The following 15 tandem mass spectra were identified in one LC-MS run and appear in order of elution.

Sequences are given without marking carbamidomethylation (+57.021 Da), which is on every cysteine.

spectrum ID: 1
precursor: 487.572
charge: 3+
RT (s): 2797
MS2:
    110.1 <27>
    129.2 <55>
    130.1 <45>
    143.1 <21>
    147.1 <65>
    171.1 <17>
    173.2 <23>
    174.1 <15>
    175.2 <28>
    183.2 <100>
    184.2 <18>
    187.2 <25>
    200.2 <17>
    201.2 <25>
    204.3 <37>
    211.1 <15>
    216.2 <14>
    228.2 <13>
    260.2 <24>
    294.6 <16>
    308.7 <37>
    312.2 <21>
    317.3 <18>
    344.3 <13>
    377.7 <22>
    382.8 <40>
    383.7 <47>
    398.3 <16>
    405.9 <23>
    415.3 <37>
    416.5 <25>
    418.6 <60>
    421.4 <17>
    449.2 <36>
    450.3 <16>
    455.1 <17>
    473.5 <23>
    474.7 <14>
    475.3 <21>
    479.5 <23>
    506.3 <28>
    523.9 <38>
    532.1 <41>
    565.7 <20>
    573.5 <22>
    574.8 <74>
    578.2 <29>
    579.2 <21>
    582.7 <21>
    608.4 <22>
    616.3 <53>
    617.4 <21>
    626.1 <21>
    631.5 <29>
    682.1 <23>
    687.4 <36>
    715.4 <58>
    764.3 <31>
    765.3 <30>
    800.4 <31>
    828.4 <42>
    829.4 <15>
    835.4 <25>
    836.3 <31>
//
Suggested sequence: [Gln->pyro-Glu]-QVSTNLAWEHHR - 99%
Calculated mass: 1459.6957 Da | Explained intensity: 24% | Order taken from the database: Q1-V2, N5-L6
Annotation:
175.2 y1 +R
312.2 y2 +H
449.2 y3 +H
578.2 y4 +E
764.3 y5 +W
835.4 y6 +A
418.6 y6++
532.1 y8++ +NL
582.7 y9++ +T
211.1 b2 +[Gln->pyro-Glu]-QV
183.2 a2
626.1 y10++ or b6
110.1 H immonium

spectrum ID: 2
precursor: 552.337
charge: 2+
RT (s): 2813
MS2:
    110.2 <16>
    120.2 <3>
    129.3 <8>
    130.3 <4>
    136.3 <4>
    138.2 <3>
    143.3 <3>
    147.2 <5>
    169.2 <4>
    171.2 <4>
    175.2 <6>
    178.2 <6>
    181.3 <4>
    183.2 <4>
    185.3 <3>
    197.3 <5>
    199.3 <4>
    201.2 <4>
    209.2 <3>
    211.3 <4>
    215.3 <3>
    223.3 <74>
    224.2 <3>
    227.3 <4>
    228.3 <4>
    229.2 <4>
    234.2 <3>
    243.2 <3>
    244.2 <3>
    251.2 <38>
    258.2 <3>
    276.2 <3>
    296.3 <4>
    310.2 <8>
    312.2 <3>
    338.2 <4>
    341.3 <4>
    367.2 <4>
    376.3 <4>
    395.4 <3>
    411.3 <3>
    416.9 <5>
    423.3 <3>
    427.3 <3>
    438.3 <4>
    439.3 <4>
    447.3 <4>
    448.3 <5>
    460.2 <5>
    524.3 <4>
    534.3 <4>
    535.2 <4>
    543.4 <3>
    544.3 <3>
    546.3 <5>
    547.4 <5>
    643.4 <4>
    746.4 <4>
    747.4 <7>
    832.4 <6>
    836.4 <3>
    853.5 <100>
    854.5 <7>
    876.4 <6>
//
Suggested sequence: HIPLVIANAR - 90%
Calculated mass: 1102.6611 Da | Explained intensity: 49% | Order taken from the database: H1-I2, P3-L4, I6-A9
Annotation:
175.2 y1 +R
544.3 y5
643.4 y6 +V
853.5 y8 +PL
251.2 b2 +HI
223.3 a2
854.5 y8 isotope

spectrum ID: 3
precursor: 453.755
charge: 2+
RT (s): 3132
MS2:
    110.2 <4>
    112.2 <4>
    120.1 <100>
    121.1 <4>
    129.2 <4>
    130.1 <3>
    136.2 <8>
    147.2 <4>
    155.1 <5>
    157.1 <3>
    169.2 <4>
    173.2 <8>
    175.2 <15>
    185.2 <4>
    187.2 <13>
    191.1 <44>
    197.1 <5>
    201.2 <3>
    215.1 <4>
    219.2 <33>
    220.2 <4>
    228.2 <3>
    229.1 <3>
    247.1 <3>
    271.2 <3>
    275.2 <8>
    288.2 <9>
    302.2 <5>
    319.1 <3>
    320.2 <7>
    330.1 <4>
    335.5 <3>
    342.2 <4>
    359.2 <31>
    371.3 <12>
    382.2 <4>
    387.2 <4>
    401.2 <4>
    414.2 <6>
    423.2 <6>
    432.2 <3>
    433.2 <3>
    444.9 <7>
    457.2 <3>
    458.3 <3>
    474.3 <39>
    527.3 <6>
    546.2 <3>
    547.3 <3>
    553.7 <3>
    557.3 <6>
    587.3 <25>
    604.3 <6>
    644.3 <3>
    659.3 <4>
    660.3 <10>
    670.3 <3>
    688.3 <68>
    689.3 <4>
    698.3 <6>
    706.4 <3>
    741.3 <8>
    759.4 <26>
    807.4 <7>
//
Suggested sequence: FATLDAIR - 99%
Calculated mass: 905.4971 Da | Explained intensity: 53% | Order taken from the database: none
Annotation:
175.2 y1 +R
288.2 y2 +I
359.2 y3 +A
474.3 y4 +D
587.3 y5 +L
688.3 y6 +T
759.4 y7 +A
219.2 b2 +FA
320.2 b3 +T
157.1 y1-H2O
271.2 y2-NH3
342.2 y3-NH3
457.2 y4-NH3
741.3 y7-H2O
371.3 y7-H2O++
302.2 b3-H2O
191.1 a2
689.3 y6 isotope

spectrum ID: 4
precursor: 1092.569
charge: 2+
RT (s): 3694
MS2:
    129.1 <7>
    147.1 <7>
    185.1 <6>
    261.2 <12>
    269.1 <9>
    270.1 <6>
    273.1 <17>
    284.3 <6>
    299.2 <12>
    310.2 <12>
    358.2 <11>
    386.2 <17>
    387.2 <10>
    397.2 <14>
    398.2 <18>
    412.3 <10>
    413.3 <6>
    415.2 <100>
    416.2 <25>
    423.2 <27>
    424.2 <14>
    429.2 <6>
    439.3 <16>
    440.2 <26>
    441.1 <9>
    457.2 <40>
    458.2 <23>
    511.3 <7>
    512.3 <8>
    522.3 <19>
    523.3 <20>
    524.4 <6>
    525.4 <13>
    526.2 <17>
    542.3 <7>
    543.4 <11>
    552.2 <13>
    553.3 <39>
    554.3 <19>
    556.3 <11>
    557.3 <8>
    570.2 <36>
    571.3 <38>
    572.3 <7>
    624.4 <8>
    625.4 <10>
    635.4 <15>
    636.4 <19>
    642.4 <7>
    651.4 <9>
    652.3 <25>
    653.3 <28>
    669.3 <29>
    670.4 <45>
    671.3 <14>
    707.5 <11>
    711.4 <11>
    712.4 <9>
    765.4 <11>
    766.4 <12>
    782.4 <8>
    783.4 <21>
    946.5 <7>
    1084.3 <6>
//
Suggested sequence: RVTPVGTPVTEEDFLQPGNK - 90%
Calculated mass: 2183.1222 Da | Explained intensity: 27% | Order taken from the database: R1-V5, G6-T7, P8-L15, P17-G18
Annotation:
147.1 y1 +K
261.2 y2 +N
415.2 y4 +PG
543.4 y5 +Q
553.3 b5
711.4 b7 +GT
397.2 y4-H2O
398.2 y4-NH3
526.2 y5-NH3
525.4 a5 or y5-H2O
416.2 y4 isotope
554.3 b5 isotope

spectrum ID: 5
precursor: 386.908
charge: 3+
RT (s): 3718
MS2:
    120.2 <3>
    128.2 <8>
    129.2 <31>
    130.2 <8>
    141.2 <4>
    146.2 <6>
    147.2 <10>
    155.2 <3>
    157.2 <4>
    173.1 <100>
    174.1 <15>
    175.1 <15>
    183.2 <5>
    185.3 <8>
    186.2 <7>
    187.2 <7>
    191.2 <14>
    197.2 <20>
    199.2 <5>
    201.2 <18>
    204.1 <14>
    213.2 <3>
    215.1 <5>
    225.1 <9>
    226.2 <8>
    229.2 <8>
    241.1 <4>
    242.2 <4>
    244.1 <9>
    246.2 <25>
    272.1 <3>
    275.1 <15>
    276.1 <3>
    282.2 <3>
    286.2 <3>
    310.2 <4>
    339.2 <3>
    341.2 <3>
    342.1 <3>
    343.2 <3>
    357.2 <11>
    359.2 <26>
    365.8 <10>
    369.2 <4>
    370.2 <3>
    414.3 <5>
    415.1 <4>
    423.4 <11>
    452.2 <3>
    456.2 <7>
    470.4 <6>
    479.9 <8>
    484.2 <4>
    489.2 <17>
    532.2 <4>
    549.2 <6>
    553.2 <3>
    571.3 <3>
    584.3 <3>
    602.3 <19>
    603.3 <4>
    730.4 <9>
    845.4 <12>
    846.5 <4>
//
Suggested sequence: SIIDKLTLAGK - 99%
Calculated mass: 1157.7020 Da | Explained intensity: 49% | Order taken from the database: S1-I2, T7-L8
Annotation:
147.2 y1 +K
204.1 y2 +G
275.1 y3 +A
489.2 y5 +TL
602.3 y6 +L
730.4 y7 +K
365.8 y7++
244.1 y7+++
845.4 y8 +D
423.4 y8++
479.9 y9++ +I
201.2 b2 +SI
129.2 y1-H2O
183.2 b2-H2O
173.1 a2
286.2 a3
603.3 y6 isotope
846.5 y8 isotope

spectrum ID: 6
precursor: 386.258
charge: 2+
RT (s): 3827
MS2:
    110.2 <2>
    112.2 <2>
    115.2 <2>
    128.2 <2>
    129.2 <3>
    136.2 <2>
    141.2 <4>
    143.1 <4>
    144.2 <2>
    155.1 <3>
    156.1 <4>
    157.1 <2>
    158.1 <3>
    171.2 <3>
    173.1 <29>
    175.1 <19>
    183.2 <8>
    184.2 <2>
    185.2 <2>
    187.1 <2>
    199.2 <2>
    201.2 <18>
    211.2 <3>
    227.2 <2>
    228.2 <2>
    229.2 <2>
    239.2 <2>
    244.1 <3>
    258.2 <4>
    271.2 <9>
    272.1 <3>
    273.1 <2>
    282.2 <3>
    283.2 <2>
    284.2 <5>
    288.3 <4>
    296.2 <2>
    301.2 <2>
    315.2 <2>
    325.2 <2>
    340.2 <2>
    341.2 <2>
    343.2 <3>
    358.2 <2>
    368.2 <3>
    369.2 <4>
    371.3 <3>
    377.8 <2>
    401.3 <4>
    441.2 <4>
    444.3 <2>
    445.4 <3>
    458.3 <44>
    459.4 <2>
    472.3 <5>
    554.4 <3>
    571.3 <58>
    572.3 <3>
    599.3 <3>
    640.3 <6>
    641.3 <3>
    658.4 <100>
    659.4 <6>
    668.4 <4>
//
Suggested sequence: ISLGLLR - 99%
Calculated mass: 770.5014 Da | Explained intensity: 71% | Order taken from the database: none
Annotation:
175.1 y1 +R
288.3 y2 +L
401.3 y3 +L
458.3 y4 +G
571.3 y5 +L
658.4 y6 +S
201.2 b2 +IS
371.3 b4 +LG
158.1 y1-NH3
271.2 y2-NH3
554.4 y5-NH3
183.2 b2-H2O
296.2 b3-H2O
173.1 a2
459.4 y4 isotope
572.3 y5 isotope
659.4 y6 isotope

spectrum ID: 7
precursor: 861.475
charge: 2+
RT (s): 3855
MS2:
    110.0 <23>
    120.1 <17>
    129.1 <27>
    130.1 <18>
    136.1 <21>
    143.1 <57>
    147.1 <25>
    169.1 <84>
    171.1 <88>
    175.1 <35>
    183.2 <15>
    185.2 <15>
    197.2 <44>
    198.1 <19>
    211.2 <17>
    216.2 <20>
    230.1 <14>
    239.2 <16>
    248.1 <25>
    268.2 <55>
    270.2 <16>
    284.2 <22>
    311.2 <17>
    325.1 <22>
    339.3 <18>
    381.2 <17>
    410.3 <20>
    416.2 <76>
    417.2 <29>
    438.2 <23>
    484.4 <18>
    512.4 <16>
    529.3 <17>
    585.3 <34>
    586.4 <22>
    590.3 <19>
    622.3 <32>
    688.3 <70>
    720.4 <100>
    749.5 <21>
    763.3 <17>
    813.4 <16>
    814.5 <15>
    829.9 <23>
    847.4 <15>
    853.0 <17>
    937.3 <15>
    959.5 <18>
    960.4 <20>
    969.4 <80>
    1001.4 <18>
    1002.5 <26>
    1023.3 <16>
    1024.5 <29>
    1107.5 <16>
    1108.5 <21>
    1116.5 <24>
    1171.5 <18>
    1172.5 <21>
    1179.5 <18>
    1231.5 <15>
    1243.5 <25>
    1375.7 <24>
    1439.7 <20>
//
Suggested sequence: AVIPVAGLGMHM[Oxidation]LPATK - 95%
Calculated mass: 1720.9368 Da | Explained intensity: 33% | Order taken from the database: A1-V2, V5-A6, G7-L8, G9-M10, H11-M12, P14-A15
Annotation:
147.1 y1 +K
248.1 y2 +T
416.2 y4 +PA
529.3 y5 +L
813.4 y7 +HM[Oxidation]
1001.4 y9 +GM
1171.5 y11 +GL
720.4 y14++ +PVA
171.1 b2 +AV
284.2 b3 +I
381.2 b4 +P
129.1 y1-H2O
230.1 y2-H2O
590.3 b7-H2O
143.1 a2
110.0 H immonium
417.2 y4 isotope

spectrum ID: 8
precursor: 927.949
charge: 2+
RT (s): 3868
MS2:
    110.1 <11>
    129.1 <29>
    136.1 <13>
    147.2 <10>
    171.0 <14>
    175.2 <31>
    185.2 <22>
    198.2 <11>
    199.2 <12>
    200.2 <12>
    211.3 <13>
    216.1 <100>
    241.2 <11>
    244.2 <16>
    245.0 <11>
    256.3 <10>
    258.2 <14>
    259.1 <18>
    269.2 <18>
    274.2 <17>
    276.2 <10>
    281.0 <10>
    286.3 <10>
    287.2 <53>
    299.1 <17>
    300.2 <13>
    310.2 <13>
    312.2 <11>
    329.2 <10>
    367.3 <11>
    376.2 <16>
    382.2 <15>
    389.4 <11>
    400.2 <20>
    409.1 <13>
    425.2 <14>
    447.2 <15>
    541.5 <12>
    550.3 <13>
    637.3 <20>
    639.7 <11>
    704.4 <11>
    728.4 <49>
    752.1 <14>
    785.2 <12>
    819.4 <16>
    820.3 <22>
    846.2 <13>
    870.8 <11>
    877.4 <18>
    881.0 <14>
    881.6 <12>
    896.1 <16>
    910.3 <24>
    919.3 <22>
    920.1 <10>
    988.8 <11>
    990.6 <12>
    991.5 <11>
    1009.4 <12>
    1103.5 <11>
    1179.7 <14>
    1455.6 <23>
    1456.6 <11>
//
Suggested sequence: NTALPDYAKEDFSEVR - 99%
Calculated mass: 1853.8796 Da | Explained intensity: 42% | Order taken from the database: N1-T2, P5-A8, K9-E10, F12-E14
Annotation:
175.2 y1 +R
274.2 y2 +V
637.3 y5 +FSE
1009.4 y8 +KED
1455.6 y12
728.4 y12++
785.2 y13++ +L
216.1 b2 +NT
287.2 b3 +A
400.2 b4 +L
1103.5 b10
198.2 b2-H2O
269.2 b3-H2O
382.2 b4-H2O
259.1 a3
919.3 p-H2O++
136.1 Y immonium
1456.6 y12 isotope

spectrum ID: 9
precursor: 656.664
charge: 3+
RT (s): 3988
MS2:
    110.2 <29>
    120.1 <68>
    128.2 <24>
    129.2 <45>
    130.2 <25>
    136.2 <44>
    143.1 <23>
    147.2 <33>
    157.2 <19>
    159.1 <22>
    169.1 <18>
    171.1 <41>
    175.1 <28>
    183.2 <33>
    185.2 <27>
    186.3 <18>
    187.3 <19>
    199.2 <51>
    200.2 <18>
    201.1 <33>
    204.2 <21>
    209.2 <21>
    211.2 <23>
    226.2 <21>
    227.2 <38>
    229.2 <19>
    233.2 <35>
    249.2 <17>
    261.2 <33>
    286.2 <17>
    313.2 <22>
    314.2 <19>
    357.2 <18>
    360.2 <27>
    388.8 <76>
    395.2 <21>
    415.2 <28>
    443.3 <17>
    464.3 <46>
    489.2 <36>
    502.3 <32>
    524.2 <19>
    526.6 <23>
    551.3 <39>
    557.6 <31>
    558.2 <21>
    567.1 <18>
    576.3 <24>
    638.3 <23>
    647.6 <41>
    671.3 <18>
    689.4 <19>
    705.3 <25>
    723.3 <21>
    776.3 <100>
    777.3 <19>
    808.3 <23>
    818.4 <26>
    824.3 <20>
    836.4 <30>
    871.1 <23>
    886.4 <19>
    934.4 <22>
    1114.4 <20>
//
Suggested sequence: IPYVESFPTGTPQSPYGK - 99%
Calculated mass: 1966.9676 Da | Explained intensity: 37% | Order taken from the database: I1-P2, Y3-S6, P8-T9, G10-T11, P12-Q13, P15-Y16
Annotation:
147.2 y1 +K
204.2 y2 +G
464.3 y4 +PY
551.3 y5 +S
776.3 y7 +PQ
388.8 y7++
934.4 y9 +GT
567.1 y11++ +PT
211.2 b2 +IP
689.4 b6
836.4 b7 +F
129.2 y1-H2O
671.3 b6-H2O
818.4 b7-H2O
183.2 a2
120.1 F immonium
136.2 Y immonium
777.3 y7 isotope

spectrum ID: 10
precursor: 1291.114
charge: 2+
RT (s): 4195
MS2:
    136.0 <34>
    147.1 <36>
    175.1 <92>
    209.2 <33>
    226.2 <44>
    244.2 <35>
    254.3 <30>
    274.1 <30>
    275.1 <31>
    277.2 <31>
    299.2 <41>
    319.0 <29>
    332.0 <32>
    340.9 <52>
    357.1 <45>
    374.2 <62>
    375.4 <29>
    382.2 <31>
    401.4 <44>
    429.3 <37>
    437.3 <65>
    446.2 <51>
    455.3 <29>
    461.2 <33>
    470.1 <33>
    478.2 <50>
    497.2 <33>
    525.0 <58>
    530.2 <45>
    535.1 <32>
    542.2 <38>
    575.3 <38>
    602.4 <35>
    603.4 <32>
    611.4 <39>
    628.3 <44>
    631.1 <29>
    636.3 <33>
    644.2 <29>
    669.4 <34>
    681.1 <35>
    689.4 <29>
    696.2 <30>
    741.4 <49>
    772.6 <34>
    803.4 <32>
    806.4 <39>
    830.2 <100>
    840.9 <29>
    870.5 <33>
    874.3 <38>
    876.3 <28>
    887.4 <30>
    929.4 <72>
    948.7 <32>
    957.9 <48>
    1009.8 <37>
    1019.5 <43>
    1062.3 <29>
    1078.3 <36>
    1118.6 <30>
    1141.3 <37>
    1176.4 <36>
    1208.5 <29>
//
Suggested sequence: ERLEEVNAELEQPDVWNEPER - 90%
Calculated mass: 2580.2092 Da | Explained intensity: 20% | Order taken from the database: E1-N7, A8-Q12, P13-D14, P19-E20
Annotation:
175.1 y1 +R
401.4 y3 +PE
530.2 y4 +E
644.2 y5 +N
830.2 y6 +W
929.4 y7 +V
1141.3 y9 +PD
870.5 b7
876.3 b15++
382.2 b3-NH3

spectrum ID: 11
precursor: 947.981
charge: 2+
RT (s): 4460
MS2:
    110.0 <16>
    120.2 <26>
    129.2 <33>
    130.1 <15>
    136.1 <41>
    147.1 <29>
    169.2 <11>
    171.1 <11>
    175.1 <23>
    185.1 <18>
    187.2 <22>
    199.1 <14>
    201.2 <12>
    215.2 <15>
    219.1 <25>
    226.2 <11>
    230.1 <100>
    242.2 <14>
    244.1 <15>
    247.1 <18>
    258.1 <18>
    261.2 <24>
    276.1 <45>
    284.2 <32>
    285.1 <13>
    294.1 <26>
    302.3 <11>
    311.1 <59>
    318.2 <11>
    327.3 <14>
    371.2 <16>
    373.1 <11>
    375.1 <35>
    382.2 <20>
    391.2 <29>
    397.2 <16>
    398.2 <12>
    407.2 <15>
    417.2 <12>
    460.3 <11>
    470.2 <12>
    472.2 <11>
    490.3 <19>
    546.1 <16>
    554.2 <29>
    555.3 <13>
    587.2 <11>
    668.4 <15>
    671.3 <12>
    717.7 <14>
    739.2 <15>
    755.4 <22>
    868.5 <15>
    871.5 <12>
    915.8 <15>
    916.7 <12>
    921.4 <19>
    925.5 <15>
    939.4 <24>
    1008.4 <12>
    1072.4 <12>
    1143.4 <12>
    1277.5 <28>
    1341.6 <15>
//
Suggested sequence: KLTATLEQMFADEGVNK - 90%
Calculated mass: 1893.9506 Da | Explained intensity: 16% | Order taken from the database: K1-L2, T3-D12, G14-V15
Annotation:
147.1 y1 +K
261.2 y2 +N
417.2 y4 +GV
546.1 y5 +E
242.2 b2 +KL
129.2 y1-H2O
244.1 y2-NH3
397.2 b4-NH3
868.5 b8-NH3
120.2 F immonium

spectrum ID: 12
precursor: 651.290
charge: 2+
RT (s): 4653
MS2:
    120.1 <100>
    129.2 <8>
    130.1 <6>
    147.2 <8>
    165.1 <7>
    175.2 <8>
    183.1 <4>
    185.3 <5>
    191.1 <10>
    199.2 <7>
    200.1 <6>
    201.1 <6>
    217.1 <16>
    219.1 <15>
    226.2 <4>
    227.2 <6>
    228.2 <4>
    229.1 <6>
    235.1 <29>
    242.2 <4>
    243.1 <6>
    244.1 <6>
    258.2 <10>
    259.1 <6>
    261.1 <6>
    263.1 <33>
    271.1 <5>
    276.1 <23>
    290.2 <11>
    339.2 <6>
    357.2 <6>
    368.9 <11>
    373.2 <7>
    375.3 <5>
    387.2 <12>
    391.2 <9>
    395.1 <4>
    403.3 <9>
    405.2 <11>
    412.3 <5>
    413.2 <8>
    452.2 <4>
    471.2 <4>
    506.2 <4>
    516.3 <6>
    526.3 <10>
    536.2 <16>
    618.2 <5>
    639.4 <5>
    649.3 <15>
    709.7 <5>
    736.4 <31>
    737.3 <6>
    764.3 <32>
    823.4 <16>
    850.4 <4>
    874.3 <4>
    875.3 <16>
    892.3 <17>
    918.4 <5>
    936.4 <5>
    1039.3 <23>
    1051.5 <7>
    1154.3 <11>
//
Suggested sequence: FDFQDLMEEK - 99%
Calculated mass: 1300.5646 Da | Explained intensity: 38% | Order taken from the database: none
Annotation:
147.2 y1 +K
276.1 y2 +E
405.2 y3 +E
536.2 y4 +M
649.3 y5 +L
764.3 y6 +D
892.3 y7 +Q
1039.3 y8 +F
1154.3 y9 +D
263.1 b2 +FD
129.2 y1-H2O
258.2 y2-H2O
387.2 y3-H2O
874.3 y7-H2O
875.3 y7-NH3
235.1 a2

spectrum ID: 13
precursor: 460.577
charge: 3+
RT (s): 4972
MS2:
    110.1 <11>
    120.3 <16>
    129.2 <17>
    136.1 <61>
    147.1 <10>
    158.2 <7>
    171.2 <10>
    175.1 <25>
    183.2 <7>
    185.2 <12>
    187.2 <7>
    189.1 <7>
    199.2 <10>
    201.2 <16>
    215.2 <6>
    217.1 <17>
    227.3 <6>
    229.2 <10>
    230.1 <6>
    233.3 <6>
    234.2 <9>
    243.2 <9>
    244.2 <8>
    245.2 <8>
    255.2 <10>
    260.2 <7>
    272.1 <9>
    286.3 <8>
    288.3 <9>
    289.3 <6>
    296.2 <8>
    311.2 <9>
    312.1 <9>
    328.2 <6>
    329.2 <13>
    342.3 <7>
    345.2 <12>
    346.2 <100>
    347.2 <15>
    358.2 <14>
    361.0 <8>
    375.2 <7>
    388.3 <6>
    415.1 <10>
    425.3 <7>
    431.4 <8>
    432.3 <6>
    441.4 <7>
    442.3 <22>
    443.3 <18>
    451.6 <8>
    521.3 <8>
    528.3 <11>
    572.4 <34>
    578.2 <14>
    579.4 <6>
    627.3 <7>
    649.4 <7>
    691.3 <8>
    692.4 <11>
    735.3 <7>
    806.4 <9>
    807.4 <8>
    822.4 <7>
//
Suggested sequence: TDELVSYLIGNR - 99%
Calculated mass: 1378.7092 Da | Explained intensity: 40% | Order taken from the database: T1-D2, E3-V5, G10-N11
Annotation:
175.1 y1 +R
346.2 y3 +GN
572.4 y5 +LI
735.3 y6 +Y
822.4 y7 +S
217.1 b2 +TD
158.2 y1-NH3
272.1 y2-NH3
329.2 y3-NH3
442.3 y4-NH3
627.3 b6-H2O
189.1 a2
136.1 Y immonium

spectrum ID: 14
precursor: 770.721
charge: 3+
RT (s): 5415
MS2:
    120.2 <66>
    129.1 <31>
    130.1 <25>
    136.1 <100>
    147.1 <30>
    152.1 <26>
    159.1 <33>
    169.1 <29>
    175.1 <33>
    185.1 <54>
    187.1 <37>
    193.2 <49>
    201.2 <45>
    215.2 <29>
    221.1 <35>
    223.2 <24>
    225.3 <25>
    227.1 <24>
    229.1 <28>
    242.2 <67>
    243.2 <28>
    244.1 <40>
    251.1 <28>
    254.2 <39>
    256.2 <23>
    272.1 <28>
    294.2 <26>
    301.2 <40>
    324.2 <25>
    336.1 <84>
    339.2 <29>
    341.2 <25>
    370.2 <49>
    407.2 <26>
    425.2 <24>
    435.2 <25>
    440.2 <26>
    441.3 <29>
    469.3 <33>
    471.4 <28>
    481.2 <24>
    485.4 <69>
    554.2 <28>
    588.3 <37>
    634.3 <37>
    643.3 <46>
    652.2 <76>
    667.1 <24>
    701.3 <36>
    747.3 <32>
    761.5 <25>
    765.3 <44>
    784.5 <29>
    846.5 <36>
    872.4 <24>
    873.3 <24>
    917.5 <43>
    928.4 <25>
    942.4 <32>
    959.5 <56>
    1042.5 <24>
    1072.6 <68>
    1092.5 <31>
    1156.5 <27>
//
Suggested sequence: ASLAGVSGLDALVGGNYIGM[Oxidation]M[Oxidation]PGK - 90%
Calculated mass: 2309.1396 Da | Explained intensity: 27% | Order taken from the database: A1-S2, A4-G8, L9-A11, L12-V13, G19-M21, P22-G23
Annotation:
147.1 y1 +K
301.2 y3 +PG
652.2 y6 +GM[Oxidation]M[Oxidation]
765.3 y7 +I
928.4 y8 +Y
1042.5 y9 +N
1156.5 y11 +GG
159.1 b2 +AS
272.1 b3 +L
643.3 b8
942.4 b11 +LDA
129.1 y1-H2O
747.3 y7-H2O
481.2 b6-H2O
244.1 a3
136.1 Y immonium

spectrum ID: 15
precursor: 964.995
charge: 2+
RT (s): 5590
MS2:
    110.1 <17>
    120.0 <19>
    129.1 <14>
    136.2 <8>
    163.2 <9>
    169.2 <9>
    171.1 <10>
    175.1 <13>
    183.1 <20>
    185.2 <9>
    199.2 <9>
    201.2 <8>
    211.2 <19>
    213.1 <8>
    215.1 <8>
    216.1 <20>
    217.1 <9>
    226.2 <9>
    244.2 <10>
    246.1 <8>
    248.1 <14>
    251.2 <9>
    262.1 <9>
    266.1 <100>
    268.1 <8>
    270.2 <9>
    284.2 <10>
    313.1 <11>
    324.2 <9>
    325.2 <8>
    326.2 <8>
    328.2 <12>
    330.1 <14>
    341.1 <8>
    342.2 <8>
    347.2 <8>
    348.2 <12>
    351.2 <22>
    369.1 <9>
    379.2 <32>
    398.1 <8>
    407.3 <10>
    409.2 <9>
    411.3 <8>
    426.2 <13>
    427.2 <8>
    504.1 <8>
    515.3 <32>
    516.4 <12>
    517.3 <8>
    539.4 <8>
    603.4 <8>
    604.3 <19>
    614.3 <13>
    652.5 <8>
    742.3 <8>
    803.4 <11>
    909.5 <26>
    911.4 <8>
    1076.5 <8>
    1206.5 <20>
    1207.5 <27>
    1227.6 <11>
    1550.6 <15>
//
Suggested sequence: AGHIPGALFFDIEALSDR - 90%
Calculated mass: 1927.9792 Da | Explained intensity: 35% | Order taken from the database: A1-G2, P5-A7, L8-D11, I12-D17
Annotation:
175.1 y1 +R
803.4 y7
129.1 b2 +AG
266.1 b3 +H
379.2 b4 +I
604.3 b7 +PGA
248.1 b3-H2O
515.3 b6-H2O
351.2 a4
110.1 H immonium
120.0 F immonium
516.4 b6-H2O isotope

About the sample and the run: organism=Salmonella phage SPN3US. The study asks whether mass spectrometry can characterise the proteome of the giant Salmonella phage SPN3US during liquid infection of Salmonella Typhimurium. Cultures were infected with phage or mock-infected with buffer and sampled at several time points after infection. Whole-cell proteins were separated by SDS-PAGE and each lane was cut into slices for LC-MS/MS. Sample conditions: material: cells; medium: M9CA medium with glucose. For digestion, trypsin was used. Analysis was carried out on Orbitrap Fusion Lumos. MS2 resolution: low (0.5 m/z tolerance).